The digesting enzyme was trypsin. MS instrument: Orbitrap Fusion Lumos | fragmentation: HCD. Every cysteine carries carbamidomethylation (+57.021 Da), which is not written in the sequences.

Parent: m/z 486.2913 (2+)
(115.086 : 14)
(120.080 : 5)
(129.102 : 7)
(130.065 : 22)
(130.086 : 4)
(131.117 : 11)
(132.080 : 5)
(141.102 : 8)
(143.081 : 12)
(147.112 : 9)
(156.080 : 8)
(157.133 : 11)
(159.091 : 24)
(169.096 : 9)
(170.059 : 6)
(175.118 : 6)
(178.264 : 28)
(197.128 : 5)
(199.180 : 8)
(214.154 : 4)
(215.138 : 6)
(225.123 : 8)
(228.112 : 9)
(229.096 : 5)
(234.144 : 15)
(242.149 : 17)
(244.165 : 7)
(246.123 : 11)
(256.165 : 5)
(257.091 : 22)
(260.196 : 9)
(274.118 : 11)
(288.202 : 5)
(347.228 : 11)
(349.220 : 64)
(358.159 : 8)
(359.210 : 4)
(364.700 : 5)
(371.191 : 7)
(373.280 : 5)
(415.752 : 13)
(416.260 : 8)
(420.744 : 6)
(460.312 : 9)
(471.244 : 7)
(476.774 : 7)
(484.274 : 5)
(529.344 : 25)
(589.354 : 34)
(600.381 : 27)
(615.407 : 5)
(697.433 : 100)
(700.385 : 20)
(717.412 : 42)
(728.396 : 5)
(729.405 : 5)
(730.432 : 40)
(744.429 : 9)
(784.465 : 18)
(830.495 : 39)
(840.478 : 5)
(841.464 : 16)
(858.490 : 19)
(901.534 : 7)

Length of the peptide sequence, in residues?
Its length is 8 residues.

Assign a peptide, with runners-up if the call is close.
IQDIEILK, probability 0.99

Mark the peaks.
129.102 is y1-H2O, 130.086 is y1-NH3, 147.112 is y1, 214.154 is a2, 225.123 is b2-NH3, 242.149 is b2, 260.196 is y2, 373.280 is y3, 420.744 is y7-H2O++, 615.407 is y5, 730.432 is y6, 840.478 is y7-H2O, 841.464 is y7-NH3, 858.490 is y7
Probable co-eluting peptide: AALQELLSK [z=2] - 143.081 is b2, 234.144 is y2, 256.165 is b3, 347.228 is y3, 460.312 is y4, 589.354 is y5, 717.412 is y6, 830.495 is y7, 901.534 is y8